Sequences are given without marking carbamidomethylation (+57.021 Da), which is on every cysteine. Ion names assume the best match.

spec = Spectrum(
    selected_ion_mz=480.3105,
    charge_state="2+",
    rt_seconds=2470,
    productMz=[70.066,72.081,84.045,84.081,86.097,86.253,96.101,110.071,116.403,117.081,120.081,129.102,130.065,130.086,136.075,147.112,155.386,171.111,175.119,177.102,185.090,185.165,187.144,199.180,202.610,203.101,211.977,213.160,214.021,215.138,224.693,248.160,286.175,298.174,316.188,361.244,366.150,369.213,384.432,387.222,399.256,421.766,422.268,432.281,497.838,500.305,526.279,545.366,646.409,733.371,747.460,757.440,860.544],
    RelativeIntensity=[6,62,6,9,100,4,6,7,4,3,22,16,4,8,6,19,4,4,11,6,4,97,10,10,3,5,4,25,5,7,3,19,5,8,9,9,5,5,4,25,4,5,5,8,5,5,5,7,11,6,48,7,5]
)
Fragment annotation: 147.112 -> y1, 248.160 -> y2, 361.244 -> y3, 432.281 -> y4, 545.366 -> y5, 646.409 -> y6, 747.460 -> y7, 860.544 -> y8, 213.160 -> b2, 129.102 -> y1-H2O, 130.086 -> y1-NH3, 421.766 -> y8-H2O²⁺, 185.165 -> a2, 185.090 -> TT-H2O internal, 187.144 -> LT-CO internal, 203.101 -> TT internal, 215.138 -> LT internal, 286.175 -> TLA internal, 298.174 -> LTT-H2O internal, 316.188 -> LTT internal, 387.222 -> TTLA internal, 399.256 -> TLAI internal, 72.081 -> imm(V), 84.081 -> imm(K-NH3), 86.097 -> imm(L/I), 422.268 -> y8-H2O²⁺ iso1
Candidate: VLTTLAITK
Match probability: 99%
Alternatives: none close
Formula: C44H82N10O13
Precursor mass error: +0.2 ppm
Bond coverage: 8 of 8
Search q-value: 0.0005
Order taken from the database: none

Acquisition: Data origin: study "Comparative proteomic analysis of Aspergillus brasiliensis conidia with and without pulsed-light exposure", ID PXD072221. Species: Aspergillus brasiliensis CBS 101740. Sample details: strain: CBS 101740; material: conidia; treatment: pulsed light; dose: 1.24 J/cm2. Protein cleavage by trypsin. Mass spectrometer: Q Exactive HF.